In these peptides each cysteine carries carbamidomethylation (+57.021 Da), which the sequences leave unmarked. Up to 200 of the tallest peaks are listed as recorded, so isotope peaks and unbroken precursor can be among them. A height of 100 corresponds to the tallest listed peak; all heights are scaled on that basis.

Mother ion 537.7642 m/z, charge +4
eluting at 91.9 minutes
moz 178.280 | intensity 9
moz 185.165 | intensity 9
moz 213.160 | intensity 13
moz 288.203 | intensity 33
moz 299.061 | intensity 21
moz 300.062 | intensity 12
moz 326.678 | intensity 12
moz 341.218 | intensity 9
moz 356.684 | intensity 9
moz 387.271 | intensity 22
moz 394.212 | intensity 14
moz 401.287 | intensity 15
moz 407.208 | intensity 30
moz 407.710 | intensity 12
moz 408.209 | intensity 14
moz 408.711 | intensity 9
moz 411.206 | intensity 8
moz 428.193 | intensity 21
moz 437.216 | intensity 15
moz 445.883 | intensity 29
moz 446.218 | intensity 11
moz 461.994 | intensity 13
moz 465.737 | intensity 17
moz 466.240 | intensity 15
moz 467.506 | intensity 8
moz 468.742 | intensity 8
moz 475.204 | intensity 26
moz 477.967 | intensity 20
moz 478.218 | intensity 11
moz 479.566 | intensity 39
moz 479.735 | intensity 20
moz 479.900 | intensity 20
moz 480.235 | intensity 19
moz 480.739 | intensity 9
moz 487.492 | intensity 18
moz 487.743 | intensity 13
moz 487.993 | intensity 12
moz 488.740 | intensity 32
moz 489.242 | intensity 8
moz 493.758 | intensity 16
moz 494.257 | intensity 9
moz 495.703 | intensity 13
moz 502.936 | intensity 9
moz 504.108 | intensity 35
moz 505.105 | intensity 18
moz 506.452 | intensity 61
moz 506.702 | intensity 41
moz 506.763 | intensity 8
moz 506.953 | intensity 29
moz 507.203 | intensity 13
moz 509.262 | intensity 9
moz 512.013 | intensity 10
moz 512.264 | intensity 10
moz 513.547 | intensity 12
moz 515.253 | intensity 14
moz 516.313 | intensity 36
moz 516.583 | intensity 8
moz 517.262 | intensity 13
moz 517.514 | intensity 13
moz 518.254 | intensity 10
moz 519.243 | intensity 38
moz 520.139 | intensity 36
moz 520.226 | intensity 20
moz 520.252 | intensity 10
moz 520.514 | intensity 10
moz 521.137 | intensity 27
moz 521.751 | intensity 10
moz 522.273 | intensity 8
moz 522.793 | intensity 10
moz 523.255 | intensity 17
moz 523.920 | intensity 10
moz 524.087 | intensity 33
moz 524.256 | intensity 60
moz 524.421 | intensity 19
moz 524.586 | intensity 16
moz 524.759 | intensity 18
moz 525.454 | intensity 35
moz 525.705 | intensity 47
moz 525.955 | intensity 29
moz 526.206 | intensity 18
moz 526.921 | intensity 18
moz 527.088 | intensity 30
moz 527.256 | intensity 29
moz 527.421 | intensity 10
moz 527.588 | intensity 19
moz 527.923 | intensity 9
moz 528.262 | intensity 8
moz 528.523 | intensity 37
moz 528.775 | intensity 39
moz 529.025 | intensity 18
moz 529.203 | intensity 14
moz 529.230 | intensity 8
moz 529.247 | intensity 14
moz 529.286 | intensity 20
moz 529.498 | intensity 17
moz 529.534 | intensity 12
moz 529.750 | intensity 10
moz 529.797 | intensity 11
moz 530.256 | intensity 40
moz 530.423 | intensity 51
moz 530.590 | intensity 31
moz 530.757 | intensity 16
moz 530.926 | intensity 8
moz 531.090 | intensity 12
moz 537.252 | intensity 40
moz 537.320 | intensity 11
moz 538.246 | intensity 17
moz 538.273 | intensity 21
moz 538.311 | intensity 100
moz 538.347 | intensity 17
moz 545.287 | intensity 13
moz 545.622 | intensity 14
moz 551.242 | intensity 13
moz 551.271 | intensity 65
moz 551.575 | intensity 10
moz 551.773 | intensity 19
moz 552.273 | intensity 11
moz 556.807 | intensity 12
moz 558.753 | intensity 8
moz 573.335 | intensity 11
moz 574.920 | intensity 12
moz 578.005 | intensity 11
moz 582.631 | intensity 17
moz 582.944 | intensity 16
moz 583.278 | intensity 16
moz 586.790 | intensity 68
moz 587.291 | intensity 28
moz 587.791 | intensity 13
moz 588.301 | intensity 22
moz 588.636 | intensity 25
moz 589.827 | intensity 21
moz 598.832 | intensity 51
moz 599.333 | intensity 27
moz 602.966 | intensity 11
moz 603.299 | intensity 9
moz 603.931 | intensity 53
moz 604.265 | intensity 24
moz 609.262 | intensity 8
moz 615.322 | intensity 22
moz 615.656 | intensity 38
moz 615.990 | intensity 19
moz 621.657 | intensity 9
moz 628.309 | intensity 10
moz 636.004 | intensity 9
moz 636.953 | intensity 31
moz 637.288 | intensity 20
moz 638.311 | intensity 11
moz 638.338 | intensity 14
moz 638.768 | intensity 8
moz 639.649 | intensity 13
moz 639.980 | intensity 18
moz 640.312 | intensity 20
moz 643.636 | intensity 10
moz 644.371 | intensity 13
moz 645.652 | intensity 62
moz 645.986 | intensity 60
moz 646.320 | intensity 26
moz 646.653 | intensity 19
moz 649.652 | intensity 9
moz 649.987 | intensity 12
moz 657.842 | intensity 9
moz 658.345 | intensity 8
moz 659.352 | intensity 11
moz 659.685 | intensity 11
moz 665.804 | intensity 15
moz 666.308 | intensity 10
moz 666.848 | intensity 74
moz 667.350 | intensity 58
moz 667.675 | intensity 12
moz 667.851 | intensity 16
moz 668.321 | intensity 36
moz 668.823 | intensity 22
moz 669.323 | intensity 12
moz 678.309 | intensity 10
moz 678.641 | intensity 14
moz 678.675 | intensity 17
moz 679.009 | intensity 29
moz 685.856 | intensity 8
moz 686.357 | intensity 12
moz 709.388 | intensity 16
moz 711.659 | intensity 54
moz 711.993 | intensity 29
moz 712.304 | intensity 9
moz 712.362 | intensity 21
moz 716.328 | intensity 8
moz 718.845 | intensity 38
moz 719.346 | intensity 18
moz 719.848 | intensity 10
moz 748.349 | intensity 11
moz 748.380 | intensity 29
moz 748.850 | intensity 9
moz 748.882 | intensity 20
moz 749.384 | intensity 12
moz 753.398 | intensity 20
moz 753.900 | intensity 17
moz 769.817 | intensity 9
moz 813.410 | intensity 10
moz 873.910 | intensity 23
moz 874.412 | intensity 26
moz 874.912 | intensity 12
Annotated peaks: no ion series assigned
Best hit: not identified

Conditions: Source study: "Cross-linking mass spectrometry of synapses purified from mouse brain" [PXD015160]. Species sampled: Mus musculus. Sample details: material: hippocampal synaptosomes; treatment: DSSO cross-linking. Peptides were produced with trypsin as the protease. Fragment spectra were generated by CID and measured on LTQ Orbitrap.